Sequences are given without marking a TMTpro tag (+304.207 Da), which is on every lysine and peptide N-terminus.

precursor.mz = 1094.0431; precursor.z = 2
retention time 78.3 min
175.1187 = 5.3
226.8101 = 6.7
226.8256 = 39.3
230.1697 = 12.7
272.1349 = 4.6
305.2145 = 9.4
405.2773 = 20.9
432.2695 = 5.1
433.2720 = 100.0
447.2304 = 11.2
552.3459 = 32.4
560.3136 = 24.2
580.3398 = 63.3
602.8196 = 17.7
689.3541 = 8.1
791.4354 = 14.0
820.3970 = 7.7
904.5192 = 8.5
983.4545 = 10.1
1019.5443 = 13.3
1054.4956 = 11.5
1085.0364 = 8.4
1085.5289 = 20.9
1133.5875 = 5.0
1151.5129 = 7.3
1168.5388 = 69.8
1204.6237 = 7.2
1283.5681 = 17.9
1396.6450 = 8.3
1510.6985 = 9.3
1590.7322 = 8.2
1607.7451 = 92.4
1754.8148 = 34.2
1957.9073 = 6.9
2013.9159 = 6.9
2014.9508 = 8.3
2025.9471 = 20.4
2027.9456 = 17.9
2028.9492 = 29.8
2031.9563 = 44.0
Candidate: QFPNIDNAYMELGTNR
Confidence: 99%
Calculated monoisotopic mass: 2186.0751 Da
Mass error: -1.6 ppm
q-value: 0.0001
Observed mass: 2186.072 Da
Matched peaks: {"y1": 175.12, "y2-NH3": 272.13, "tag ion": 305.21, "a1": 405.28, "b1": 433.27, "y4": 447.23, "a2": 552.35, "y5": 560.31, "b2": 580.34, "y6": 689.35, "b4": 791.44, "y7": 820.40, "b5": 904.52, "y8": 983.45, "b6": 1019.54, "y9": 1054.50, "precursor-H2O(2+)": 1085.04, "precursor-NH3(2+)": 1085.53, "b7": 1133.59, "y10-NH3": 1151.51, "y10": 1168.54, "b8": 1204.62, "y11": 1283.57, "y12": 1396.65, "y13": 1510.70, "y14-NH3": 1590.73, "y14": 1607.75, "y15": 1754.81}

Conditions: Protease for the digest: trypsin. The spectra were recorded on Orbitrap Fusion Lumos.